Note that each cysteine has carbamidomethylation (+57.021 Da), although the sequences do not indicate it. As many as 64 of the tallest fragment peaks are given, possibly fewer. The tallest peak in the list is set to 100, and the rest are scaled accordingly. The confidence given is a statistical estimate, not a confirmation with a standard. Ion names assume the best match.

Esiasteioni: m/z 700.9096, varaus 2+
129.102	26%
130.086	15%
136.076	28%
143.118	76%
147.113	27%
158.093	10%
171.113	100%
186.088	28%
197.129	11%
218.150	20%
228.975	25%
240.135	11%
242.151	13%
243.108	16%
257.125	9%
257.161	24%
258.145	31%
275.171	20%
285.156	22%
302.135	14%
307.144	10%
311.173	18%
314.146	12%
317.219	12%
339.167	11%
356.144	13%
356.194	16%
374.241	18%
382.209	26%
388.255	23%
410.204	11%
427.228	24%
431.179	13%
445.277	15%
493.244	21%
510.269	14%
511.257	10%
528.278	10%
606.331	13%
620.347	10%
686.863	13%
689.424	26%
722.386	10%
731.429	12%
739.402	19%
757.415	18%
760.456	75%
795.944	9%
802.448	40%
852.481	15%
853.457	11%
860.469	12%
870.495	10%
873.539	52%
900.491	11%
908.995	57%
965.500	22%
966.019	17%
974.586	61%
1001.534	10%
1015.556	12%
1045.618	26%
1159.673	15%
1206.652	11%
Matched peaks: y1-H2O at 129.102, y1-NH3 at 130.086, a2 at 143.118, y1 at 147.113, int. AN-CO at 158.093, b2 at 171.113, int. AN at 186.088, y2 at 218.150, b3 at 242.151, int. GAN at 243.108, int. ANA at 257.125, int. GANA at 314.146, y3 at 317.219, b4-NH3 at 339.167, b4 at 356.194, y4 at 388.255, b5-NH3 at 410.204, b5 at 427.228, b6-H2O at 510.269, b6-NH3 at 511.257, b6 at 528.278, y7 at 689.424, y8 at 760.456, y9 at 873.539, b10 at 900.491, y10 at 974.586, y11 at 1045.618, y12 at 1159.673
Candidate: LGANATIATSIAVAK (confident)
Mods: none | Elemental formula: C61H109N17O20 | Monoisotopic mass: 1399.8035 Da | Precursor error: +0.8 ppm | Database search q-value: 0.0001 | Residues the ladder does not order: L1-G2, T9-S10

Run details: Experimental condition: organism: Metallosphaera javensis; material: whole cells; treatment: none (host monoculture). enzyme=trypsin. Measured on Orbitrap Exploris 480 (HCD).